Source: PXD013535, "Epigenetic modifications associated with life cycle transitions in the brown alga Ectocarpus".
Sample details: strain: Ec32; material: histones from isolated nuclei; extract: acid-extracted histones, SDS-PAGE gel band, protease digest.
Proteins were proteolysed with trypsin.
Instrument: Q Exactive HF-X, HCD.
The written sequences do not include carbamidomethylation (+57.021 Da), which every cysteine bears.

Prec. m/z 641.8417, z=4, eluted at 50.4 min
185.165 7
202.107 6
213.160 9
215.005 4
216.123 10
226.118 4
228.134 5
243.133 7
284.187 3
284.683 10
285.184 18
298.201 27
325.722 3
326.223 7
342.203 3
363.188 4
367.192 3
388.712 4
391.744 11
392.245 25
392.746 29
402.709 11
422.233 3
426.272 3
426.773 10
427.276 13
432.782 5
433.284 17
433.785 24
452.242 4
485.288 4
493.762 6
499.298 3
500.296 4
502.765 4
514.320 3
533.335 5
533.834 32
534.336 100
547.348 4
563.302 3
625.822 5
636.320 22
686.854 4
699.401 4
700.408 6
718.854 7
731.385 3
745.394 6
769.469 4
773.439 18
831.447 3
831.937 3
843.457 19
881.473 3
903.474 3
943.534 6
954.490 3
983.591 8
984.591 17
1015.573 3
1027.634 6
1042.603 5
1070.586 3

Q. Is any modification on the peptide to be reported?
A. Yes. Modification entry: oxidation on M11.

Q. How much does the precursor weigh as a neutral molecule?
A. The expression (m/z − 1.00728) × 4 evaluates to 2563.338 Da.

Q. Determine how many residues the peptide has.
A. The peptide is 23 residues long.

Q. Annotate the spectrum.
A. b2 at 228.134; y3 at 363.188; b6++ at 367.192; b7++ at 402.709; b8++ at 452.242; b9-H2O++ at 493.762; b9++ at 502.765; y5 at 563.302; b11++ at 625.822; b5 at 636.320; b13++ at 718.854; y13++ at 731.385; y7 at 773.439; y15++ at 831.447; b8 at 903.474; y9 at 1015.573

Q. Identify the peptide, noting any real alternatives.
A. NLRDHPAVTVM(ox)ADINKPISITDK (0.99)

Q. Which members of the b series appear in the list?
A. b2, b5, b6, b7, b8, b9, b11 and b13.

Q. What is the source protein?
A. Glucose-methanol-choline oxidoreductase N-terminal domain-containing protein (Esi_0003_0214, D7FW40), residues 348 to 370.